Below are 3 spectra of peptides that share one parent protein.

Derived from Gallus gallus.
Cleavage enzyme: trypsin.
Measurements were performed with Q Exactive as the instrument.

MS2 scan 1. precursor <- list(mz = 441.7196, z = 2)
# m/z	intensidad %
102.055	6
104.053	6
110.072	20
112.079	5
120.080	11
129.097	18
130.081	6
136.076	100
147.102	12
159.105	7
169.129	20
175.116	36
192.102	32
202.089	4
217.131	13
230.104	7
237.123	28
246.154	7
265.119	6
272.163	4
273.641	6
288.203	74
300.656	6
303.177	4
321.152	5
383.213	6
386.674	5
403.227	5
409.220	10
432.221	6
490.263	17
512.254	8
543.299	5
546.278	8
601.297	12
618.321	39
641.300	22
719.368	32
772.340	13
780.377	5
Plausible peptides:
1. YTQSDIR | secure, 99%
Annotated peaks: [(136.076, "imm Y"), (175.116, "y1"), (237.123, "a2"), (265.119, "b2"), (288.203, "y2"), (300.656, "y5-H2O²⁺"), (403.227, "y3"), (490.263, "y4"), (601.297, "y5-NH3"), (618.321, "y5"), (719.368, "y6")]

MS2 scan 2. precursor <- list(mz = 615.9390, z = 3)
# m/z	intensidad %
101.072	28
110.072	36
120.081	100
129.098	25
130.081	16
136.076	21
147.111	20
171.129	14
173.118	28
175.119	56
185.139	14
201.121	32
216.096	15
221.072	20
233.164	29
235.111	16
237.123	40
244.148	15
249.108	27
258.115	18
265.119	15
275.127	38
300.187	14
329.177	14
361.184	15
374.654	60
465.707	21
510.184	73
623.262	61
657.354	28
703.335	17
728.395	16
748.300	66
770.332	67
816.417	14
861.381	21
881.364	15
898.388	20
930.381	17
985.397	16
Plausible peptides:
1. HHQTEDLSQFLC[Methylthio]ADR | secure, 99%
Annotated peaks: [(101.072, "imm Q"), (110.072, "imm H"), (120.081, "imm F"), (175.119, "y1"), (201.121, "int(LS)"), (216.096, "int(SQ)"), (275.127, "b2"), (361.184, "y3"), (374.654, "b6²⁺"), (465.707, "b8-H2O²⁺"), (510.184, "y4"), (623.262, "y5"), (748.300, "b6"), (770.332, "y6"), (861.381, "b7"), (881.364, "y7-NH3"), (898.388, "y7")]

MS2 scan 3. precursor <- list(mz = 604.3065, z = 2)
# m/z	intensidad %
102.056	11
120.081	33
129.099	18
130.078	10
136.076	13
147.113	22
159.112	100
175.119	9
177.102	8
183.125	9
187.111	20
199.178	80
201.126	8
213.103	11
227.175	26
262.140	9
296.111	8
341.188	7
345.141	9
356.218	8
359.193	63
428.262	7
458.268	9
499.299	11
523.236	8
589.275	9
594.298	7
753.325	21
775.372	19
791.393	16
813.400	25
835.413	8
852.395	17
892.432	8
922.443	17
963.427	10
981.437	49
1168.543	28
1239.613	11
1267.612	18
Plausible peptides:
1. LIEVTENIC[Methylthio]K | secure, 99%
Annotated peaks: [(102.056, "imm E"), (147.113, "y1"), (199.178, "a2"), (227.175, "b2"), (296.111, "y2"), (345.141, "int(TEN)"), (356.218, "b3"), (523.236, "y4"), (753.325, "y6"), (852.395, "y7"), (963.427, "y8-H2O"), (981.437, "y8")]

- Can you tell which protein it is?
  Protein canopy homolog 3 (CNPY3, A0A8V0Z9Y3).

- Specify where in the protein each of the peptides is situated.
  YTQSDIR (214-220), LIEVTENICK (221-230), HHQTEDLSQFLCADR (308-322).

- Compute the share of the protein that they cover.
  32 of 394 residues covered (8%).